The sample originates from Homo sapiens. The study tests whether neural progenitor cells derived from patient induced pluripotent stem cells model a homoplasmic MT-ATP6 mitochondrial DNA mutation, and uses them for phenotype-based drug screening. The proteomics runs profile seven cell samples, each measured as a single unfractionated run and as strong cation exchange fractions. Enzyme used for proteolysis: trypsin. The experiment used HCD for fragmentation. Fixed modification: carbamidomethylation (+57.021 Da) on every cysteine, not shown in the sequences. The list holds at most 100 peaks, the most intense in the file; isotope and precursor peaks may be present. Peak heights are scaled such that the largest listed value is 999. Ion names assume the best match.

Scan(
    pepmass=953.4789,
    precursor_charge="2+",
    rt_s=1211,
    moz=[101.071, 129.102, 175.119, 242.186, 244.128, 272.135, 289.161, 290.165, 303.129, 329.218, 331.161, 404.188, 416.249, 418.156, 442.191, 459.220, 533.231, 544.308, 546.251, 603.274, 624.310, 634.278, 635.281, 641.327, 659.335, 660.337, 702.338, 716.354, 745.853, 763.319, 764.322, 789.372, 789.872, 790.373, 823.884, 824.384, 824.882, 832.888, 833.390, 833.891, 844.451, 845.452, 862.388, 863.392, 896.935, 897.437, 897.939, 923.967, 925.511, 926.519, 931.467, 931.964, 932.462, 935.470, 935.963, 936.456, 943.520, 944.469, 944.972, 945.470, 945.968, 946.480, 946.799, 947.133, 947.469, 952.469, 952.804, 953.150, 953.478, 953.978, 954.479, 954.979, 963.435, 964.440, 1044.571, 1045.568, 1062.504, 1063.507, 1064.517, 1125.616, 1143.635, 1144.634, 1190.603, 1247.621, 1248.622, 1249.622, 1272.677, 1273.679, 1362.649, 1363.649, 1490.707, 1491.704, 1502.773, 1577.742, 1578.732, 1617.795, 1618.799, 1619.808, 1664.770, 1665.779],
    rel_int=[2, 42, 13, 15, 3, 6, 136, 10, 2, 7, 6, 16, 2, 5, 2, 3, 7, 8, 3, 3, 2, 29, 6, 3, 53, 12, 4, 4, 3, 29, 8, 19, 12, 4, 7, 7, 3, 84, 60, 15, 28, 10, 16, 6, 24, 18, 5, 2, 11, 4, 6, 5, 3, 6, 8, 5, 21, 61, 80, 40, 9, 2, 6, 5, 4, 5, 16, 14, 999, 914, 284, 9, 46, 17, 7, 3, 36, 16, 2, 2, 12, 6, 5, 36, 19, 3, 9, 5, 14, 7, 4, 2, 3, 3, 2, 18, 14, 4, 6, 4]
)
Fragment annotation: 953.478 precursor++, 953.978 precursor++ 13C, 954.479 precursor++ 13C2, 289.161 y2, 832.888 y15++, 944.972 precursor-NH3++, 944.469 precursor-H2O++, 833.390 y15++ 13C, 659.335 b6, 963.435 y8, 945.470 precursor-NH3++ 13C, 1062.504 y9, 1247.621 y11, 763.319 y6, 634.278 y5, 844.451 b8, 896.935 y16++, 943.520 b9, 1248.622 y11 13C, 789.372 y14++, 897.437 y16++ 13C, 1617.795 b15, 964.440 y8 13C, 1063.507 y9 13C, 404.188 y3, 862.388 y7, 242.186 b2, 833.891 y15++ 13C2, 1618.799 b15 13C, 1362.649 y12, 175.119 y1, 1143.635 b11, 660.337 b6 13C, 789.872 y14++ 13C, 925.511 b9-H2O, 845.452 b8 13C, 290.165 y2 13C, 945.968 precursor-NH3++ 13C2, 954.979 precursor++ 13C3, 1272.677 b12, 764.322 y6 13C, 544.308 b5, 1044.571 b10, 1363.649 y12 13C, 823.884 y15-H2O++, 533.231 y4, 824.384 y15-H2O++ 13C, 329.218 b3, 1664.770 y15, 863.392 y7 13C, 635.281 y5 13C, 1144.634 b11 13C, 272.135 y2-NH3, 897.939 y16++ 13C2, 418.156 internal-SSQD, 1273.679 b12 13C, 1190.603 y10, 926.519 b9-H2O 13C, 1665.779 y15 13C, 1619.808 b15 13C2, 1490.707 y13, 716.354 b7, 790.373 y14++ 13C2, 1249.622 y11 13C2, 745.853 y13++, 1577.742 y14, 1502.773 b14, 1045.568 b10 13C, 824.882 y15-H2O++ 13C2, 641.327 b6-H2O, 101.071 immonium Q, 303.129 internal-SSQ, 1491.704 y13 13C, 1064.517 y9 13C2, 416.249 b4, 1578.732 y14 13C, 1125.616 b11-H2O, 624.310 y11++
Candidate peptides:
#1 IKSSQDGKVTVETEDNR [99%]
Chemical formula: C77H132N24O32 | Calculated mass: 1904.9439 Da | Error: -0.4 ppm | From protein: Myosin-3 (MYH3, P11055) | Location: 52-68 | Taxon: Homo sapiens | Measured neutral mass: 1904.943 Da